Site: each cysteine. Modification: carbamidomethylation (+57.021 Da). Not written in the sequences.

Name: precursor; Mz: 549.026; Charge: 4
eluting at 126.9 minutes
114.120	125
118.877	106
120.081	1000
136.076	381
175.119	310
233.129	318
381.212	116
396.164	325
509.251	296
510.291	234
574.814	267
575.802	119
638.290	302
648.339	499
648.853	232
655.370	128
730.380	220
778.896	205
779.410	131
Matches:
1. [+43.0058]-THNLEPYFESFINNLRR (tentative)
Ion assignments: 120.081 (immonium F) | 648.339 (y(10)++) | 136.076 (immonium Y) | 396.164 (b(3)) | 175.119 (y(1)) | 638.290 (b(5)) | 509.251 (b(4)) | 574.814 (y(9)++) | 510.291 (y(8)++) | 655.370 (y(5)-NH3)

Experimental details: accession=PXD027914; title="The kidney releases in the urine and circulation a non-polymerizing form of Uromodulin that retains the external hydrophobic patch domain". The sample originates from Homo sapiens. The sample: material: urine; method: Orbitrap Exploris 480, FAIMS 3 compensation voltages, 180 min gradient. The protease used was trypsin. The experiment used HCD for fragmentation.